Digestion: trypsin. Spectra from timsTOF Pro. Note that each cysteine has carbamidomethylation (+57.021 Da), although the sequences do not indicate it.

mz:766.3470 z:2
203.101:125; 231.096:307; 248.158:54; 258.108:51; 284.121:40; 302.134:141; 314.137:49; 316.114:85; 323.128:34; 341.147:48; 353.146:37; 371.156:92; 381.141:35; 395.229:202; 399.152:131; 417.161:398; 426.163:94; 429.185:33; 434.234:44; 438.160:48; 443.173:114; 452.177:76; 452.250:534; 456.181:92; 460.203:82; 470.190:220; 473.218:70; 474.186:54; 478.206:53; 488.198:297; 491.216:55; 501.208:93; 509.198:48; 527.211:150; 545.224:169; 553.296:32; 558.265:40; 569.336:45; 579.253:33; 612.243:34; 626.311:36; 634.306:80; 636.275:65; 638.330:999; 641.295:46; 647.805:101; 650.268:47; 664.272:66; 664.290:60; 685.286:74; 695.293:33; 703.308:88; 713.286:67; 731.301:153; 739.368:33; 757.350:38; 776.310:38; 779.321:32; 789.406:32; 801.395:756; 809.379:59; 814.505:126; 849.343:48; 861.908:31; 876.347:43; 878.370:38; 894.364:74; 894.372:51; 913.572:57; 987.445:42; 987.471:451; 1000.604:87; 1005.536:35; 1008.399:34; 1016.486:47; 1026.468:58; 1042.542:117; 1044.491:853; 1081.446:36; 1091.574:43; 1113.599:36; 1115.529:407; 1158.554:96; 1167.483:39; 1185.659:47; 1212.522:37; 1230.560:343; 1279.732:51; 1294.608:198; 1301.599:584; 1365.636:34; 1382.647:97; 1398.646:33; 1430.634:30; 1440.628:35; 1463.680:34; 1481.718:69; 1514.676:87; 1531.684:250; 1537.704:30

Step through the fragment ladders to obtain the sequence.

At charge 2+, a precursor m/z of 766.3470 gives a neutral mass of 1530.679 Da.

For the y series, read from the C-terminus and start from water plus a proton (19.018):
y2 248.158: +229.140 = possibly K + T
y3 395.229: +147.071 = F
y4 452.250: +57.021 = G
y5 638.330: +186.080 = W
y6 801.395: +163.065 = Y
y7 987.471: +186.076 = W
y8 1044.491: +57.020 = G
y9 1115.529: +71.038 = A
y10 1230.560: +115.031 = D
y11 1301.599: +71.039 = A
y12 1430.634: +129.035 = E
Delta mass, final y ion to intact peptide (MH+): 101.05 = T

b ions read from the N-terminal end; the starting point is a proton (1.007):
b2 231.096: +230.089 = possibly E + T
b3 302.134: +71.038 = A
b4 417.161: +115.027 = D
b5 488.198: +71.037 = A
b6 545.224: +57.026 = G
b7 731.301: +186.077 = W
b8 894.364: +163.063 = Y

That gives TEADAGWYWGF[229.140 Da]; these steps do not settle the rest.

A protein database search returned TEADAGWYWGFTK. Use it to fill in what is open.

- TK: calculated 229.143, observed 229.140
Total: 1530.678 Da calculated, 1530.679 Da from the precursor.

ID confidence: 99%
Fragment ions: y2 = 248.16, y3 = 395.23, y4 = 452.25, y5 = 638.33, y6 = 801.40, y7 = 987.47, y8 = 1044.49, y9 = 1115.53, y9²⁺ = 558.27, y10 = 1230.56, y11 = 1301.60, y12 = 1430.63, b2 = 231.10, b3 = 302.13, b4 = 417.16, b5 = 488.20, b6 = 545.22, b7 = 731.30, b8 = 894.36, y4-H2O = 434.23, b3-H2O = 284.12, b4-H2O = 399.15, b5-H2O = 470.19, b6-H2O = 527.21, b7-H2O = 713.29, b8-H2O = 876.35, a2 = 203.10, a5 = 460.20, a7 = 703.31, p-H2O²⁺ = 757.35, p = 1531.68, int. ADA = 258.11, int. EAD = 316.11, int. AGWY = 478.21
Looks chimeric with: ITAWTGDRDAAHSVEAAIALVK, 3+, precursor 765.74. Ions: y8 = 814.51, y9 = 913.57, y10 = 1000.60, b11 = 1158.55, y13 = 1279.73, b13 = 1382.65, b14 = 1481.72